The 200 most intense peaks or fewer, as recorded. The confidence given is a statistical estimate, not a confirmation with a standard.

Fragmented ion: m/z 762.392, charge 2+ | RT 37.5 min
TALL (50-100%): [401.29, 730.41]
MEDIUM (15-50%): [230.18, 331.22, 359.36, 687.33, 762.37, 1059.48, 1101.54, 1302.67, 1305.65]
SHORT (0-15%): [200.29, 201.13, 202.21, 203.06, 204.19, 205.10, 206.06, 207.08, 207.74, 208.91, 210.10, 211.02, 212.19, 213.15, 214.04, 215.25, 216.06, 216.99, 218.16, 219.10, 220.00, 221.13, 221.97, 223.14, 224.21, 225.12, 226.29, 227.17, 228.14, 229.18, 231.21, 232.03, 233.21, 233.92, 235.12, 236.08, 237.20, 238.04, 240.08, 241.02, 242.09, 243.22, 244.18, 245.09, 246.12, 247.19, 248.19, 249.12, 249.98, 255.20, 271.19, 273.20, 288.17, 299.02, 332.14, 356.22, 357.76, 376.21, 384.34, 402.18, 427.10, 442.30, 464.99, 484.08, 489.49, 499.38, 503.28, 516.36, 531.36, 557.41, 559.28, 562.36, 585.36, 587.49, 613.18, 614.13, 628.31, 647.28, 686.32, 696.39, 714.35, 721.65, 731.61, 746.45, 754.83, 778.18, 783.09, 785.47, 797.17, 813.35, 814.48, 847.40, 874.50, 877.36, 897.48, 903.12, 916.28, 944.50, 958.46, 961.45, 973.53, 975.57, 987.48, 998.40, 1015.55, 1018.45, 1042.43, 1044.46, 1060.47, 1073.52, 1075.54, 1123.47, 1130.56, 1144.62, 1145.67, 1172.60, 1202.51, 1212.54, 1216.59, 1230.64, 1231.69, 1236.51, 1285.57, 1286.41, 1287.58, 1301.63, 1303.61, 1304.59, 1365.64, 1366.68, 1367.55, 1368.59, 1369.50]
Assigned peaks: 271.19 y2-NH3 | 288.17 y2 | 331.22 a1 | 359.36 b1 | 384.34 y3-NH3 | 401.29 y3 | 402.18 y3 13C | 499.38 y4-NH3 | 516.36 y4 | 647.28 y5 | 746.45 y6 | 847.40 y7 | 877.36 b6 | 944.50 y8-NH3 | 961.45 y8 | 1018.45 y9 | 1123.47 b8 | 1236.51 b9
Likeliest peptide: (tmt)-EM(ox)GNTVMDIIR
Reliability: confident
Formula: C60[13C]4H111N16[15N]O21S2; Theoretical neutral mass: 1522.7686 Da; Intensity explained: 24%; Bonds covered: 9 of 10; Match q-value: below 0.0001; Protein: CD82 antigen (Cd82, P40237); Species: Mus musculus; Precursor neutral mass: 1522.769 Da; Order not shown by the fragments: I10-R11

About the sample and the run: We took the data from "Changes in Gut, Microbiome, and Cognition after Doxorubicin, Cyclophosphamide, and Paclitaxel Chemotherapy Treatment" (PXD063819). The sample derives from Mus musculus. Mice were treated with chemotherapy (doxorubicin, cyclophosphamide and paclitaxel) to relate intestinal inflammation, gut microbiome changes and cognitive changes. Proteins were quantified in one TMT multiplex combining treated and control samples, split into basic-pH super-fractions. Proteins were subjected to digestion with trypsin. The instrument used was Orbitrap Eclipse. Fragments were measured at unit resolution, so match them within 0.5 m/z.